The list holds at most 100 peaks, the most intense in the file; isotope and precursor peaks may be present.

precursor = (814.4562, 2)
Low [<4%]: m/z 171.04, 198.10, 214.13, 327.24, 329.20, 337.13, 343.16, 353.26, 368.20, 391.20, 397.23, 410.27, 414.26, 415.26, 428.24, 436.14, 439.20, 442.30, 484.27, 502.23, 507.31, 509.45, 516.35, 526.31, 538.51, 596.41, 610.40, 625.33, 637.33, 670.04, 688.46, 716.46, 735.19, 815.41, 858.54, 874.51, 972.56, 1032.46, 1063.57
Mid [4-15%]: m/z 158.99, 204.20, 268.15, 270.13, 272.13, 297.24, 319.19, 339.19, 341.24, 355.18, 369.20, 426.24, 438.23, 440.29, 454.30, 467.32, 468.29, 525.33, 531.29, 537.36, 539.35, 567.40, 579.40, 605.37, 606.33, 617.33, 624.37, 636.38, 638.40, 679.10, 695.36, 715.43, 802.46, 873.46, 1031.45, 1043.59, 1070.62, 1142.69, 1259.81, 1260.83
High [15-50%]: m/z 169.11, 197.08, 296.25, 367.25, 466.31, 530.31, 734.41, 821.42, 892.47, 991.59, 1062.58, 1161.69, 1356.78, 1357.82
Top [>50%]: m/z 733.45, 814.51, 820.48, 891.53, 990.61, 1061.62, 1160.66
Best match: TGIPVVAVASPGLFDGK
P(correct): 0.99
PTMs: none | Precursor mass error: -0.2 ppm | Intensity explained: 63% | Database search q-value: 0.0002 | Observed mass: 1626.898 Da | Order not fixed by the main ion series: T1-I3, G16-K17
Labelled peaks: {"204.20": "y2", "272.13": "b3", "319.19": "y3", "341.24": "a4", "369.20": "b4", "440.29": "a5", "466.31": "y4", "467.32": "y4 iso1", "468.29": "b5", "539.35": "a6", "567.40": "b6", "579.40": "y5", "610.40": "a7", "636.38": "y6", "637.33": "y6 iso1", "638.40": "b7", "679.10": "y14^2", "715.43": "y7-H2O", "733.45": "y7", "734.41": "y7 iso1", "802.46": "y8-H2O", "820.48": "y8", "821.42": "y8 iso1", "873.46": "y9-H2O", "891.53": "y9", "892.47": "y9 iso1", "972.56": "y10-H2O", "990.61": "y10", "991.59": "y10 iso1", "1043.59": "y11-H2O", "1061.62": "y11", "1062.58": "y11 iso1", "1142.69": "y12-H2O", "1160.66": "y12", "1161.69": "y12 iso1", "1259.81": "y13", "1260.83": "y13 iso1", "1356.78": "y14", "1357.82": "y14 iso1"}

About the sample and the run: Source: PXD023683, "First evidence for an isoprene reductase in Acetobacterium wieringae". Conditions of this sample: organism: enrichment culture (Acetobacterium wieringae and Comamonas sp.); material: cells; medium: H2/bicarbonate minimal medium; treatment: no isoprene; time: 10 days. Enzyme used for proteolysis: trypsin. Fragment spectra were generated by HCD and measured on Orbitrap Fusion Lumos. MS2 resolution: low (0.5 m/z tolerance).